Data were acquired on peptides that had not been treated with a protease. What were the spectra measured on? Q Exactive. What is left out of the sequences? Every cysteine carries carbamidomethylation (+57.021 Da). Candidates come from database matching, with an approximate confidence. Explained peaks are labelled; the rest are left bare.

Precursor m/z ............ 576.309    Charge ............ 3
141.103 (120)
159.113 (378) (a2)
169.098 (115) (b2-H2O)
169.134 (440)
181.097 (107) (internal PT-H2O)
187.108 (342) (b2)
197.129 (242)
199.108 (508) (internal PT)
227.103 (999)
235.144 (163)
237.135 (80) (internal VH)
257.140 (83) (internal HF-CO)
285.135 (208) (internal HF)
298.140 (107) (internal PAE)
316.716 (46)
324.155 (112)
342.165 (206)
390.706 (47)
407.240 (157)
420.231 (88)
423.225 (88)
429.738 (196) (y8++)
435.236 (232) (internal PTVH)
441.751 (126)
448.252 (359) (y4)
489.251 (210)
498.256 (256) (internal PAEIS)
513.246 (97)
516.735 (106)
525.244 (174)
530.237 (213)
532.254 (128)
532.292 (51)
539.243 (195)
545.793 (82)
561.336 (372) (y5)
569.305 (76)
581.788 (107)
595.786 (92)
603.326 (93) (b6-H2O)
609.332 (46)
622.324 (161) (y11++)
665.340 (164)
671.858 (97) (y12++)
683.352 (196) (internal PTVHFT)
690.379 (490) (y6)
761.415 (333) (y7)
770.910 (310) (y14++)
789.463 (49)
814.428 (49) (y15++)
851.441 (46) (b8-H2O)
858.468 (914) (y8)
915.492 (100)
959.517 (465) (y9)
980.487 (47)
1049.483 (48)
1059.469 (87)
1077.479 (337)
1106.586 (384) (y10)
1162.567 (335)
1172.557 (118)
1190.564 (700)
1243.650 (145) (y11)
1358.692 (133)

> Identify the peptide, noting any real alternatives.
#1 VSPTVHFTPAEISRSV, near certain

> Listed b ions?
b2.

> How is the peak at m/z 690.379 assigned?
m/z 690.379 corresponds to y6, i.e. the last 6 residues (EISRSV), charge 1+.